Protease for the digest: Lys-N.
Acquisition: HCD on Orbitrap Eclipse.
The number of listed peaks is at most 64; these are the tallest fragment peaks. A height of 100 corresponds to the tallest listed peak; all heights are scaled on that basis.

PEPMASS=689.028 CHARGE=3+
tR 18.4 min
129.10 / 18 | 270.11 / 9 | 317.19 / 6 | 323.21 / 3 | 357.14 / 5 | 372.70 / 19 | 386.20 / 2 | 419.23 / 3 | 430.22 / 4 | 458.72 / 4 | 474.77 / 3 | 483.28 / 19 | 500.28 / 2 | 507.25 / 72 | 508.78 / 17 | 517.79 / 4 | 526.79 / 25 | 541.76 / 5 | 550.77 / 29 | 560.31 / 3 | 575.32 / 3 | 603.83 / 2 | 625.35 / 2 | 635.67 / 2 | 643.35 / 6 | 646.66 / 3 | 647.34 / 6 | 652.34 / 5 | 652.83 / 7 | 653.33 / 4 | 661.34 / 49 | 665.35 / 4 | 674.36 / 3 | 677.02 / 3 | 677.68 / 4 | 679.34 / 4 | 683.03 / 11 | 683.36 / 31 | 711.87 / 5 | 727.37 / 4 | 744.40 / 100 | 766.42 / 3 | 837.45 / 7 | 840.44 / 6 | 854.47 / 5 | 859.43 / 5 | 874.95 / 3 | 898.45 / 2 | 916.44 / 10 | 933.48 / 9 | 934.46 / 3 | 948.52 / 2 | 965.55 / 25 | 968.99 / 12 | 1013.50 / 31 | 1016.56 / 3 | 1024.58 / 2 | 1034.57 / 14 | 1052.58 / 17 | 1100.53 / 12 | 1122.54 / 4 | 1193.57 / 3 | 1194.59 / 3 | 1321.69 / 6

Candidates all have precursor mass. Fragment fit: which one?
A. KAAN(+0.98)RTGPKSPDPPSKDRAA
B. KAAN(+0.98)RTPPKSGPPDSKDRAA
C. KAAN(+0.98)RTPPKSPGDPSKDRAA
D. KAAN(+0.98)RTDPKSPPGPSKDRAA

C
Matched ions (b and y): 15 for A, 23 for B, 30 for C and 14 for D.

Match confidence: confident, 98%
Fragment ions: internal PGD = 270.11, y3 = 317.19, internal PPK = 323.21, internal SPGD = 357.14, y7(2+) = 372.70, b4 = 386.20, b8(2+) = 419.23, y8(2+) = 430.22, y9(2+) = 458.72, b9-NH3(2+) = 474.77, b9(2+) = 483.28, y10(2+) = 507.25, b10-H2O(2+) = 517.79, b10(2+) = 526.79, y11-H2O(2+) = 541.76, y11(2+) = 550.77, y5 = 560.31, b11(2+) = 575.32, b12(2+) = 603.83, b6 = 643.35, y6 = 647.34, b13-H2O(2+) = 652.34, b13-NH3(2+) = 652.83, b13(2+) = 661.34, precursor-H2O(3+) = 683.03, precursor-NH3(3+) = 683.36, y14(2+) = 711.87, y7-NH3 = 727.37, y7 = 744.40, b8 = 837.45, y16(2+) = 840.44, y8 = 859.43, b17(2+) = 874.95, y9 = 916.44, y18(2+) = 933.48, b9-NH3 = 948.52, b9 = 965.55, y19(2+) = 968.99, y10 = 1013.50, a10 = 1024.58, b10-H2O = 1034.57, b10 = 1052.58, y11 = 1100.53, b13 = 1321.69